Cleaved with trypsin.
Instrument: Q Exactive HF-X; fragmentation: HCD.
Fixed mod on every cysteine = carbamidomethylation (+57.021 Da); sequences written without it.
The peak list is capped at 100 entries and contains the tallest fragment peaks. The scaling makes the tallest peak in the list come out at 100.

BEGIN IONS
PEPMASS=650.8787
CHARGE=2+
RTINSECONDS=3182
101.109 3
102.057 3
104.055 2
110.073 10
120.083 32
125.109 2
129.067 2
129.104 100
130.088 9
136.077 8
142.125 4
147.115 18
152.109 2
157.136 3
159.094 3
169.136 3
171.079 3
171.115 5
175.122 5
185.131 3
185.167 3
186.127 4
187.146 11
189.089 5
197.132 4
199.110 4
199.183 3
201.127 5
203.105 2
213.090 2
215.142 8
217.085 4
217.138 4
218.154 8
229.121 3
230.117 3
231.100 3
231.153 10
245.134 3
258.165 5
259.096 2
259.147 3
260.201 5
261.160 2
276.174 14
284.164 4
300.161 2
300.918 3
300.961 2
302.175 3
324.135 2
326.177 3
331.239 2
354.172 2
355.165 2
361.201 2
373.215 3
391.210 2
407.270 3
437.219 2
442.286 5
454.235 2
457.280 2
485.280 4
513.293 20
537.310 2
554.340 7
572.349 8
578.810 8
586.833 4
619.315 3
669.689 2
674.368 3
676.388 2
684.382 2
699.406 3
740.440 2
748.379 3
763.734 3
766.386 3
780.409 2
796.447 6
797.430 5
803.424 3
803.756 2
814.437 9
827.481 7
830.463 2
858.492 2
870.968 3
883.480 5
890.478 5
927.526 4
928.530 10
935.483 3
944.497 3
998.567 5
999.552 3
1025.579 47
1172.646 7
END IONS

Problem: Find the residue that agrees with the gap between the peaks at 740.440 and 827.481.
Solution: The match is serine (S): gap 87.041, residue mass 87.032.

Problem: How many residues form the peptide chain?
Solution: 11 residues.

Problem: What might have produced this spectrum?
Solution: KFPTSSVFFLK - confident

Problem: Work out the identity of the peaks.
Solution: 101.11 = a1, 120.08 = imm F, 129.10 = y1-H2O, 130.09 = y1-NH3, 147.12 = y1, 258.17 = b2-H2O, 259.15 = b2-NH3, 260.20 = y2, 276.17 = b2, 407.27 = y3, 513.29 = y9^2, 537.31 = y4-NH3, 554.34 = y4, 586.83 = y10^2, 619.32 = internal PTSSVF, 740.44 = y6, 827.48 = y7, 928.53 = y8, 1025.58 = y9, 1172.65 = y10

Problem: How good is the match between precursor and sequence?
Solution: Expected m/z 650.8686; deviation +15.5 ppm.

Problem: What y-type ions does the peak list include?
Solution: y1, y2, y3, y4, y6, y7, y8, y9 and y10.

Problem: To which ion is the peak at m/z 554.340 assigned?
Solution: mz=554.340; ion=y4; description=the last 4 residues (FFLK), charge 1+